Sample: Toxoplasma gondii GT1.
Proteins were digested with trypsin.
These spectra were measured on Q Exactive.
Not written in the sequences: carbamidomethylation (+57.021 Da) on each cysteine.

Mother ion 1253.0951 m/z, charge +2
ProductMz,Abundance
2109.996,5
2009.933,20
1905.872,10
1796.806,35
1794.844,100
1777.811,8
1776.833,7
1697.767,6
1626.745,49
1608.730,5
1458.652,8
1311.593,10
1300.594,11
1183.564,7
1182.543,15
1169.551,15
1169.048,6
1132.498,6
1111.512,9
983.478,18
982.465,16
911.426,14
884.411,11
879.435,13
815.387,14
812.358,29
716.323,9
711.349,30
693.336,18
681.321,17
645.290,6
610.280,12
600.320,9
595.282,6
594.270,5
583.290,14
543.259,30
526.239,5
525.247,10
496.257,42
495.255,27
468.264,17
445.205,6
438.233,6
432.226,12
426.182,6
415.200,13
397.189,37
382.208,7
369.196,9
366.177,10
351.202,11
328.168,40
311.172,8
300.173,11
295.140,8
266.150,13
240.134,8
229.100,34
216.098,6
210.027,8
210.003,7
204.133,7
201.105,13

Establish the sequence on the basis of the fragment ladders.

The precursor at m/z 1253.0951 with charge 2+ has a neutral mass of 2504.176 Da.

y ladder, starting at 19.018 for water plus a proton, read from the C-terminus:
y2 204.133: +185.115 = a gap that could be G + K
y3 351.202: +147.069 = F
y4 438.233: +87.031 = S
y5 495.255: +57.022 = G
y6 610.280: +115.025 = D
y7 681.321: +71.041 = A
y8 812.358: +131.037 = M
y9 911.426: +99.068 = V
y10 982.465: +71.039 = A
y11 1111.512: +129.047 = E
y12 1182.543: +71.031 = A
y13 1311.593: +129.050 = E
y14 1458.652: +147.059 = F
y16 1626.745: +168.093 = a gap that could be A + P
y17 1697.767: +71.022 = A
End of the y ladder to MH+: 807.42 = a stretch of undetermined residues

b ions: N-terminus first, starting mass one proton (1.007):
b ion 266.150: +265.143 = a gap that could be H + K
b ion 397.189: +131.039 = M
b ion 496.257: +99.068 = V
b ion 583.290: +87.033 = S
b ion 711.349: +128.059 = Q
b ion 879.435: +168.086 = a gap that could be A + P

Given the precursor mass, the b ion at 711.349 and the y ion at 1697.767 break bonds that are 97.07 apart: P

Combined: <265.143>MVSQPA<168.093>FEAEAVMADGSF<185.115>. These steps give only the mass of each gap.

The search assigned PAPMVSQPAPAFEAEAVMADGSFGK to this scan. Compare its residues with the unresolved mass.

Gap 265.143 -> PAP (265.143)
Gap 168.093 -> PA (168.090)
Gap 185.115 -> GK (185.116)
Whole peptide: calculated 2504.172 Da, measured 2504.176.

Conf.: 99%
Matched peaks:
  201.105 internal PM-28
  204.133 y2
  216.098 internal SQ
  229.100 internal PM
  240.134 internal APA
  266.150 b3
  328.168 internal PMV
  351.202 y3
  369.196 a4
  397.189 b4
  415.200 internal PMVS
  438.233 y4
  445.205 internal PAFE
  468.264 a5
  495.255 y5
  496.257 b5
  543.259 internal PMVSQ
  583.290 b6
  610.280 y6
  645.290 internal PAFEAE
  681.321 y7
  693.336 b7-18
  711.349 b7
  812.358 y8
  879.435 b9
  911.426 y9
  982.465 y10
  1111.512 y11
  1169.048 y23^2
  1169.551 y23^2 iso1
  1182.543 y12
  1311.593 y13
  1458.652 y14
  1608.730 y16-18
  1626.745 y16
  1697.767 y17
  1776.833 y18-18
  1777.811 y18-17
  1794.844 y18
  1905.872 y19-17
  2009.933 y20